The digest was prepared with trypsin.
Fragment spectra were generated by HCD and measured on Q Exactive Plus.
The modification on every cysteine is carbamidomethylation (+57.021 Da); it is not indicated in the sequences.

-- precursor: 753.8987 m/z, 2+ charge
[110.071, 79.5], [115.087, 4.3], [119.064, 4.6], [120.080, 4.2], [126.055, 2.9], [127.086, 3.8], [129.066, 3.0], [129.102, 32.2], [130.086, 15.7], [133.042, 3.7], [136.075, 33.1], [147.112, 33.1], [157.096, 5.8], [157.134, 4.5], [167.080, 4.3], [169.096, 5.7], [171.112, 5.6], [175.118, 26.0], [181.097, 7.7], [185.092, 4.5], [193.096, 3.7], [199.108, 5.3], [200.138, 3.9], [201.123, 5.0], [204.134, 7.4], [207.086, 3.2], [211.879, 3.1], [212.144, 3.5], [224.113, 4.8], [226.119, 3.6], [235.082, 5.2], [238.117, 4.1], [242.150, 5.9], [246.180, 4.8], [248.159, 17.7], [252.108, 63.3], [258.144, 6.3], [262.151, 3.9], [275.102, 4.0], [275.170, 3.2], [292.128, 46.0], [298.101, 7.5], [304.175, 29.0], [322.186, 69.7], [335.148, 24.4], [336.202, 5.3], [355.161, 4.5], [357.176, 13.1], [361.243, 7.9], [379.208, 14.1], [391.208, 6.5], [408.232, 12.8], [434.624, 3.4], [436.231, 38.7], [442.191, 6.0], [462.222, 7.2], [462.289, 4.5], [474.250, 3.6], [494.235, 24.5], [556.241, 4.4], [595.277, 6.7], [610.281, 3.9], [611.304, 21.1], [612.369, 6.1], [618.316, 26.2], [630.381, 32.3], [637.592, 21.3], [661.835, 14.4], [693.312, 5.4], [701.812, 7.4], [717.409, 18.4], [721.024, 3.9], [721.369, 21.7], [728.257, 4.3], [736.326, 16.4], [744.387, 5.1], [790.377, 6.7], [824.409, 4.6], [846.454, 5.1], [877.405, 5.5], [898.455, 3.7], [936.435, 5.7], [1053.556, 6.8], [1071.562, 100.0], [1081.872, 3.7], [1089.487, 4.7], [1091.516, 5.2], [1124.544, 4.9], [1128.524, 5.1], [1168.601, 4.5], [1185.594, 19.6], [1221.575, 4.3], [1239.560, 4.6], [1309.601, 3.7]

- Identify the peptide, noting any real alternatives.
  1) ALHNPQESPATLTK: confident

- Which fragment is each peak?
  H immonium (110.071), y1-H2O (129.102), y1-NH3 (130.086), y1 (147.112), SP-CO internal (157.096), a2 (157.134), SP-H2O internal (167.080), PA internal (169.096), SP internal (185.092), HN-CO internal (224.113), PQ internal (226.119), y2 (248.159), HN internal (252.108), b3-H2O (304.175), b3 (322.186), PQE internal (355.161), SPAT internal (357.176), y3 (361.243), a4 (408.232), b4 (436.231), PQES internal (442.191), y4 (462.289), PQESPA internal (610.281), y6-H2O (612.369), y6 (630.381), y12++ (661.835), y7 (717.409), b7 (790.377), y8 (846.454), b8 (877.405), y10-H2O (1053.556), y10 (1071.562), b11-H2O (1128.524), y11 (1185.594)

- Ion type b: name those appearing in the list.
  b3, b4, b7 and b8.

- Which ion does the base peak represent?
  The signal at m/z 1071.562 is annotated y10: the last 10 residues (PQESPATLTK), charge 1+.